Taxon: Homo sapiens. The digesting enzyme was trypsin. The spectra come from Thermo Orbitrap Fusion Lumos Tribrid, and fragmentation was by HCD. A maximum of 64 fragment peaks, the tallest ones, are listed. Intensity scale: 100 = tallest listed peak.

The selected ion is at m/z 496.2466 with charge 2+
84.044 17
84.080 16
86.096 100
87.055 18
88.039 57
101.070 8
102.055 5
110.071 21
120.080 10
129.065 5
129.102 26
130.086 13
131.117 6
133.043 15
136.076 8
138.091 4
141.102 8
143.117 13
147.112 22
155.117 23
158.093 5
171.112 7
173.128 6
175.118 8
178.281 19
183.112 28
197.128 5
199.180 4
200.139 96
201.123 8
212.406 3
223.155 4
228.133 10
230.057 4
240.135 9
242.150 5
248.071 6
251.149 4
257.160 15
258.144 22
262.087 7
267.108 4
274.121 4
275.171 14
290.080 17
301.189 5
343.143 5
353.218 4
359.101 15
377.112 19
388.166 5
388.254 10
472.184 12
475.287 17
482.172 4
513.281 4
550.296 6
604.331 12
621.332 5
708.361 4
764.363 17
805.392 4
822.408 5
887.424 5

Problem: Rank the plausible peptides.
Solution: NLC(cam)ESLQK
Estimated confidence: 99%

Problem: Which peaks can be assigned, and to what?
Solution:
m/z 86.096: L/I immonium
m/z 200.139: a2
m/z 183.112: int. SL-H2O
m/z 129.102: y1-H2O
m/z 258.144: y2-NH3
m/z 147.112: y1
m/z 377.112: int. C(cam)ES
m/z 87.055: a1
m/z 84.044: E-H2O immonium
m/z 764.363: y6
m/z 475.287: y4
m/z 290.080: int. C(cam)E
m/z 84.080: K-NH3 immonium
m/z 133.043: C(cam) immonium
m/z 257.160: y2-H2O
m/z 359.101: int. C(cam)ES-H2O
m/z 275.171: y2
m/z 130.086: y1-NH3
m/z 604.331: y5
m/z 388.254: y3
m/z 228.133: b2
m/z 101.070: Q immonium
m/z 201.123: int. SL
m/z 262.087: int. C(cam)E-CO
m/z 173.128: int. SL-CO
m/z 388.166: b3
m/z 102.055: E immonium
m/z 242.150: int. LQ
m/z 274.121: int. LC(cam)

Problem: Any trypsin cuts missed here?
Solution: None were missed.

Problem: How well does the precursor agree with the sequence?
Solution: The calculated m/z comes out at 496.2475, for an error of -1.8 ppm.

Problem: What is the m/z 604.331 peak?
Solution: m/z 604.331 is y5: the last 5 residues (ESLQK), charge 1+.

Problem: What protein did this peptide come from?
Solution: Prosaposin (PSAP, P07602), residues 136 to 143.